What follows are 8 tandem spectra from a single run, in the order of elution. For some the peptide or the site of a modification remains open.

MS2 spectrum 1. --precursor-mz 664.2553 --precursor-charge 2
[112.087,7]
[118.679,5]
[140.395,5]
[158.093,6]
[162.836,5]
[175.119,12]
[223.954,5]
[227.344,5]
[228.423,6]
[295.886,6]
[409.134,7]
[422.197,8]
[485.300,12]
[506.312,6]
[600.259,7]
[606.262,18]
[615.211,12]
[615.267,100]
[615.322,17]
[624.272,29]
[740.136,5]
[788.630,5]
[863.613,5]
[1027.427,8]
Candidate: unidentified

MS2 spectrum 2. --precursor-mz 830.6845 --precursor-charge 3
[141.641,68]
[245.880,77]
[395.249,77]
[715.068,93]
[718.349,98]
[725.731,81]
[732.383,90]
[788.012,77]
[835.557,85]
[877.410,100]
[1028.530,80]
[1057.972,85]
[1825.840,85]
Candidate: unassigned

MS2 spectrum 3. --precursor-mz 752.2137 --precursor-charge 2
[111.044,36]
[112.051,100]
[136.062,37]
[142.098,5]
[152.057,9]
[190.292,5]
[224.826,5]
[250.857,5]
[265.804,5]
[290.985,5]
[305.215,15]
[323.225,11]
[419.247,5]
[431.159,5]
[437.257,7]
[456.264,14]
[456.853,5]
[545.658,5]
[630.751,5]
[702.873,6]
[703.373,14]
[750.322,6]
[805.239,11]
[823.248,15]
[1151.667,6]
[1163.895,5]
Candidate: no confident match

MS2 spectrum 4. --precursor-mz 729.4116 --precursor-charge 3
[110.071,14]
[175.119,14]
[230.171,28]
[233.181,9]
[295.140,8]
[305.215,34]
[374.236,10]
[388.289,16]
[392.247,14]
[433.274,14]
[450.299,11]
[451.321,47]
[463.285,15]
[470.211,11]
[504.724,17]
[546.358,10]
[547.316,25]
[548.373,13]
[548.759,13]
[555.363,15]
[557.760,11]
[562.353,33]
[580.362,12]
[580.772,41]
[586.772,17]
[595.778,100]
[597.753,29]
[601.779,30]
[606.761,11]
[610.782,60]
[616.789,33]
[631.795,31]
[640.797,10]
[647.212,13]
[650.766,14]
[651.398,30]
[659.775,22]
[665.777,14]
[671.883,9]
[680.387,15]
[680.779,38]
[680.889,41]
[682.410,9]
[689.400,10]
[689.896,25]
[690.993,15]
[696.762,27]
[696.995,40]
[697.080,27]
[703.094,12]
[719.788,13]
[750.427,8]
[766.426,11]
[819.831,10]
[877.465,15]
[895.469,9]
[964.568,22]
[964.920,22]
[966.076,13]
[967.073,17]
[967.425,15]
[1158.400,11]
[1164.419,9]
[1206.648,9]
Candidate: unassigned

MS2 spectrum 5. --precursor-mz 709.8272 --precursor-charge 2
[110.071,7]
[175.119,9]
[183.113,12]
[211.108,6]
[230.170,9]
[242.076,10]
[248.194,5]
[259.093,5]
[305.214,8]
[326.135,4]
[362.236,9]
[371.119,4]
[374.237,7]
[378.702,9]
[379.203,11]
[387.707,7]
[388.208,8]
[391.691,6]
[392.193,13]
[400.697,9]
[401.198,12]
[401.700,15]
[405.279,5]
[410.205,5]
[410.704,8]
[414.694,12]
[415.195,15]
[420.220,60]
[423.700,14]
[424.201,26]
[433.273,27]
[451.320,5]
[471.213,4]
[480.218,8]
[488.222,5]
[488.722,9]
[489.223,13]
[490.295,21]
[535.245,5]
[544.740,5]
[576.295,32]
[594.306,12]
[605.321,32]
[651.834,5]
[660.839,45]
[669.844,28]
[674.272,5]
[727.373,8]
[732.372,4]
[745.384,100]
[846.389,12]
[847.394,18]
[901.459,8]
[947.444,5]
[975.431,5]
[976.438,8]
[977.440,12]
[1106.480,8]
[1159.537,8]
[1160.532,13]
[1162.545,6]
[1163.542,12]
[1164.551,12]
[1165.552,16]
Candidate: [+304.2071]-S[+79.9663]SDPLDSGTR
Certainty: 0.80
Next best: something unlisted 0.20
Ion assignments: 745.38: y7+, 420.22: y4+, 660.84: precursor-H3PO4++, 576.30: b3-H3PO4+, 175.12: y1+, 305.21: whole tag, 901.46: b6-H3PO4+, 727.37: y7-H2O+, 674.27: b3+, 535.25: y5+, 947.44: y9+

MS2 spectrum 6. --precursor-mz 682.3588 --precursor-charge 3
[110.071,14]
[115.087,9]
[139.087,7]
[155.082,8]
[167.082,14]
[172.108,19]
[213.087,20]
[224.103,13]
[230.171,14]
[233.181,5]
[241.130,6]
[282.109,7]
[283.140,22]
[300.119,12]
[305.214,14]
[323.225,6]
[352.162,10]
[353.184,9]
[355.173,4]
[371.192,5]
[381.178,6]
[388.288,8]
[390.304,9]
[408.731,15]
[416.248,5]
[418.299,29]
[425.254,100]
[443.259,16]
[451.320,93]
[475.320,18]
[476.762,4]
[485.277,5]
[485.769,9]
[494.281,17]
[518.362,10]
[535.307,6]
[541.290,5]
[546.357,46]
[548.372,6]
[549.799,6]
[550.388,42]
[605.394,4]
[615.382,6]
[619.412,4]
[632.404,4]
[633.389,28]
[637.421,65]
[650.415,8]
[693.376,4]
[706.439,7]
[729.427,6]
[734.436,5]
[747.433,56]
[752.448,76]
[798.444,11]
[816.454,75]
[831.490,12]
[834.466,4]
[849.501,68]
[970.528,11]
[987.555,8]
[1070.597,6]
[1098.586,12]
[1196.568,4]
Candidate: none found

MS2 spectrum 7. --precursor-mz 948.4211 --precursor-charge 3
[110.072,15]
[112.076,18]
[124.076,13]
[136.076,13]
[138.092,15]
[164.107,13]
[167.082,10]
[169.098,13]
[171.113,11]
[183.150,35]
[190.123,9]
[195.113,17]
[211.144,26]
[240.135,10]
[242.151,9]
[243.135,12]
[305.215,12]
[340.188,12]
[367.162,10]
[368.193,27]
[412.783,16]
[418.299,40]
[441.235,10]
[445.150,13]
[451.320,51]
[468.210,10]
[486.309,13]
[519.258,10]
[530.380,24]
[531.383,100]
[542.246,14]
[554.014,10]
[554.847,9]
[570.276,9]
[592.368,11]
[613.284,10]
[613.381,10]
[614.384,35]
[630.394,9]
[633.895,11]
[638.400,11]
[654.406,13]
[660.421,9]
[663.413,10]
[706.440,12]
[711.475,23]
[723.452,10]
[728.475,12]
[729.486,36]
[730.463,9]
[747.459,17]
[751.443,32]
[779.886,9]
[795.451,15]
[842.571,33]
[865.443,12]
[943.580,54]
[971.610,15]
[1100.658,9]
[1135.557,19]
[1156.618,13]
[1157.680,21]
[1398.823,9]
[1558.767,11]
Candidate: not identified

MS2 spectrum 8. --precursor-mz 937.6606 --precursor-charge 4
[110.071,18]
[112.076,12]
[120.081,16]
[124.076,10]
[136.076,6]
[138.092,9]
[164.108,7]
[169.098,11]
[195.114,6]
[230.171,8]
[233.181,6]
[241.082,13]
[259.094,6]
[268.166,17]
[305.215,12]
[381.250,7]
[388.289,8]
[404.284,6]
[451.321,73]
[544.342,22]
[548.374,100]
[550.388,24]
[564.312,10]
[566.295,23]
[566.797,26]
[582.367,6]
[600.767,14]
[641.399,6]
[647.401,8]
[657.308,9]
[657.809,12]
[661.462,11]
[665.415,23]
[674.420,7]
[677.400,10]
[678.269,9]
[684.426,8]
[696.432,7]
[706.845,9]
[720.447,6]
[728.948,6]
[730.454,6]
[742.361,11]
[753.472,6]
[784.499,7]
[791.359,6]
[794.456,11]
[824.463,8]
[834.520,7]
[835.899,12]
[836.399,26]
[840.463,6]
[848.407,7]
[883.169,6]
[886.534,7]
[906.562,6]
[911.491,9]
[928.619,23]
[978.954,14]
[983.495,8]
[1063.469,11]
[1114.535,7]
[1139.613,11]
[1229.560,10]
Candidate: no confident match

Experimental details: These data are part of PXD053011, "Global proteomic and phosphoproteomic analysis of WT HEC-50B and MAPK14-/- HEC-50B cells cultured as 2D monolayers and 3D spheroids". The sample was prepared from Homo sapiens. Experimental condition: strain: HEC-50B; material: cells; time: 12 days culture; extract: phosphopeptides (Fe-NTA enrichment); mixed conditions: wild type and MAPK14 knockout, 2D monolayer and 3D spheroid; fraction: 3. Digestion protease: trypsin. Spectra were acquired by HCD fragmentation; the instrument was Orbitrap Exploris 480.